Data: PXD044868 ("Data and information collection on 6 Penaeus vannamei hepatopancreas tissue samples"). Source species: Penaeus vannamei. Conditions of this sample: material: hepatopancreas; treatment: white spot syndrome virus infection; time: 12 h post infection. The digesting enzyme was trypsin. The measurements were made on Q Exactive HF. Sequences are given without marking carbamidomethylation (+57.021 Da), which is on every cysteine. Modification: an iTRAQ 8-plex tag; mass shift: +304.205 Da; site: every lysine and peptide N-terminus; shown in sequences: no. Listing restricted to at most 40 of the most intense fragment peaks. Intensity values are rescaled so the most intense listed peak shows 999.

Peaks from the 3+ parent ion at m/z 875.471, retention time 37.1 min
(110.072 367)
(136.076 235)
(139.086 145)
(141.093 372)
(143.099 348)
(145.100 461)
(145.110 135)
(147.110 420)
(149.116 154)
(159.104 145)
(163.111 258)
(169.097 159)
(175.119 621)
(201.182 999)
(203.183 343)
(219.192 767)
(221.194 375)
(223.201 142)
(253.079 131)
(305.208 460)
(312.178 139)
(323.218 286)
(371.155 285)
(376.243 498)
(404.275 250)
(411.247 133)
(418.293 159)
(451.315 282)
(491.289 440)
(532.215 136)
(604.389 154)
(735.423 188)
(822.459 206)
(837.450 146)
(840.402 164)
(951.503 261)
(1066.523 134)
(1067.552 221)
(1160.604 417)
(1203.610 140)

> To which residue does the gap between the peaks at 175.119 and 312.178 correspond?
It works out to 137.059, which fits histidine (H) (residue mass 137.059).

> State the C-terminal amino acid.
Arginine, symbol R.

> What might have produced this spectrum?
WITKEEYDESGPGIVHR (0.99)

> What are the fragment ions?
  175.119 y1 +R
  312.178 y2 +H
  411.247 y3 +V
  735.423 y7
  822.459 y8 +S
  951.503 y9 +E
  1066.523 y10 +D
  1067.552 y16++
  491.289 b1 +W
  837.450 b8++
  371.155 ESGP internal
  110.072 Imm-H
  136.076 Imm-Y